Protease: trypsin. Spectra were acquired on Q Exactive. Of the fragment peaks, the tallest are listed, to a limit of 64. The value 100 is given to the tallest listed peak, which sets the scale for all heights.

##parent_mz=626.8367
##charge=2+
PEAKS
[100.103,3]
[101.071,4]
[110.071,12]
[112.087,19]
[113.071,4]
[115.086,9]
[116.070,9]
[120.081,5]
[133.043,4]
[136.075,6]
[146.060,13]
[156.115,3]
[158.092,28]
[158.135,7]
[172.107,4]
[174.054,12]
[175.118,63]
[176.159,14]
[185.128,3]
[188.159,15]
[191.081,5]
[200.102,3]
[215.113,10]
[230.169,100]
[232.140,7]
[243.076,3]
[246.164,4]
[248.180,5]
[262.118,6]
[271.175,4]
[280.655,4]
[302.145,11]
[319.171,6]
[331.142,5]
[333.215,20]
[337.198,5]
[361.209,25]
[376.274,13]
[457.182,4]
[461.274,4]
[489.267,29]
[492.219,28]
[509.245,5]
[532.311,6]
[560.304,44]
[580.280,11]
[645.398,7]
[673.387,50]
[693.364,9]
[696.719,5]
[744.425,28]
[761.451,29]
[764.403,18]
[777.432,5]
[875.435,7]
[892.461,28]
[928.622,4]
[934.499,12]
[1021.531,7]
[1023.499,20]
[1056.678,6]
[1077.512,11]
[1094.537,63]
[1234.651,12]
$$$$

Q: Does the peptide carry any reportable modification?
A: Yes; a TMT 6/10/11-plex tag on the N-terminus and oxidation to kynurenine on W6.

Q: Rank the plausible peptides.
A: [+229.1629]-MQALAW[+3.9949]SGR (0.90)

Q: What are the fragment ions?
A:
| m/z | ion |
|---|---|
| 101.071 | imm(Q) |
| 112.087 | imm(R-NH3) |
| 158.092 | y1-NH3 |
| 172.107 | int(QA-CO) |
| 175.118 | y1 |
| 185.128 | int(AL) |
| 200.102 | int(QA) |
| 215.113 | y2-NH3 |
| 230.169 | cleaved tag |
| 232.140 | y2 |
| 262.118 | int(AW[+3.9949]) |
| 302.145 | y3-NH3 |
| 319.171 | y3 |
| 333.215 | a1 |
| 361.209 | b1 |
| 461.274 | a2 |
| 489.267 | b2 |
| 492.219 | y4-NH3 |
| 509.245 | y4 |
| 532.311 | a3 |
| 560.304 | b3 |
| 580.280 | y5 |
| 645.398 | a4 |
| 673.387 | b4 |
| 693.364 | y6 |
| 744.425 | b5 |
| 764.403 | y7 |
| 875.435 | y8-NH3 |
| 892.461 | y8 |
| 934.499 | b6 |
| 1021.531 | b7 |

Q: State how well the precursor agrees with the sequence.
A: The calculated m/z comes out at 626.8371, for an error of -0.7 ppm.

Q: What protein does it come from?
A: Thyroglobulin type-1 domain-containing protein (NEMVEDRAFT_v1g107549, A7S7C2), residues 135 to 143.